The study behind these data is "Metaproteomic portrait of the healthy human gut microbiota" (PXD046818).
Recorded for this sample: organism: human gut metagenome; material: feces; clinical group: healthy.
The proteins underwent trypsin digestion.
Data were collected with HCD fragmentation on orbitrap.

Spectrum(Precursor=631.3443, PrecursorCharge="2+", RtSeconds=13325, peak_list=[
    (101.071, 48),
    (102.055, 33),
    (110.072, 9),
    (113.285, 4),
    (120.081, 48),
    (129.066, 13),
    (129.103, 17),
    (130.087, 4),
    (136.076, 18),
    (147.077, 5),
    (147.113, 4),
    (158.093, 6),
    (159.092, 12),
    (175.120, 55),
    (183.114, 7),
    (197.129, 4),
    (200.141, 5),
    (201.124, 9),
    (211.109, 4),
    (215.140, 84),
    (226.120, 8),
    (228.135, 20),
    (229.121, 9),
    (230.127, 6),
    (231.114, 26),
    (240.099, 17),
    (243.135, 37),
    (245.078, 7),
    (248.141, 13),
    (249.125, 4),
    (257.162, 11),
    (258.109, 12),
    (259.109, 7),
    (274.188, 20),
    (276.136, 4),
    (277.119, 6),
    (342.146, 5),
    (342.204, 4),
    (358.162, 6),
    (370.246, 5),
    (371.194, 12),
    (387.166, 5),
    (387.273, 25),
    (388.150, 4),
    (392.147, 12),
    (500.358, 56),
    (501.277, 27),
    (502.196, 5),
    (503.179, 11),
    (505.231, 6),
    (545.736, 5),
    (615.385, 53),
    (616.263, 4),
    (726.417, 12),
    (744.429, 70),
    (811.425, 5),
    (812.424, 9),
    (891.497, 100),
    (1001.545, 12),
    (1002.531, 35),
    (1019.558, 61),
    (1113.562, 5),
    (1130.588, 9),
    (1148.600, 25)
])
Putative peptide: LEQFEDLLVR
Assignment confidence: low, 50%
Close rivals: IEQFEDLLVR, low, 50%
The sequence fits with Ile and with Leu.
Observed mass: 1260.674 Da
Fragment annotation (best match): 891.497 -> y7, 215.140 -> a2, 744.429 -> y6, 1019.558 -> y8, 500.358 -> y4, 175.120 -> y1, 615.385 -> y5, 120.081 -> Imm-F, 101.071 -> Imm-Q, 243.135 -> b2, 1002.531 -> y8-NH3, 102.055 -> Imm-E, 501.277 -> y8-H2O 2+, 387.273 -> y3, 1148.600 -> y9, 274.188 -> y2, 240.099 -> internal EQ-H2O, 248.141 -> internal QF-CO, 1001.545 -> y8-H2O, 371.194 -> b3, 392.147 -> internal FED, 258.109 -> internal EQ, 726.417 -> y6-H2O, 257.162 -> y2-NH3, 229.121 -> internal DL, 1130.588 -> y9-H2O, 201.124 -> internal DL-CO, 259.109 -> internal FE-H2O, 245.078 -> internal ED, 158.093 -> y1-NH3, 277.119 -> internal FE, 505.231 -> internal FEDL, 358.162 -> internal EDL, 370.246 -> y3-NH3, 276.136 -> internal QF, 342.204 -> internal DLL, 249.125 -> internal FE-CO